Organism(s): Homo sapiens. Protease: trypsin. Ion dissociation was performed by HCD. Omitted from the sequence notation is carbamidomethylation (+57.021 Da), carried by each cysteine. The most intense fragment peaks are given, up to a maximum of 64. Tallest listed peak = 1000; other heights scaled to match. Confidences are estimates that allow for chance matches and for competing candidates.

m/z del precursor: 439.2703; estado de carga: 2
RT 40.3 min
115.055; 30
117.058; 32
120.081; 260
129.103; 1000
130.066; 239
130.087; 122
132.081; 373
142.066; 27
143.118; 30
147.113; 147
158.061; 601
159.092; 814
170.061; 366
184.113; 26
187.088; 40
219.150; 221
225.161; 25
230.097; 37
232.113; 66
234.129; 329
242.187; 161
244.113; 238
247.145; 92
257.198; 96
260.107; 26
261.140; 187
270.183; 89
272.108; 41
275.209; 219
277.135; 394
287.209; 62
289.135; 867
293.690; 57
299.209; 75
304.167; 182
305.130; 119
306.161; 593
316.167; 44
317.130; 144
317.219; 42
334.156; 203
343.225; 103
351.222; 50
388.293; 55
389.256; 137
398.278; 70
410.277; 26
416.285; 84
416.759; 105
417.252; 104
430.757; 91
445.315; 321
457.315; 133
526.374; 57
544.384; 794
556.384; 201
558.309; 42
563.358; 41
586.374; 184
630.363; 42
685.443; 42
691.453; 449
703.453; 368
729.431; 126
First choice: EGFRLKK - 0.99
Chemical formula: C40H68N12O10
Calculated monoisotopic mass: 876.5181 Da
Precursor mass error: +9.0 ppm
Intensity explained: 16%
From protein: Glucosidase 2 subunit beta (PRKCSH, P14314)
Measured neutral mass: 876.526 Da
What each peak is: {"129.103": "y(1)-H2O+", "120.081": "immonium F", "275.209": "y(2)+", "147.113": "y(1)+", "130.087": "y(1)-NH3+", "257.198": "y(2)-H2O+", "430.757": "precursor-NH3++", "388.293": "y(3)+"}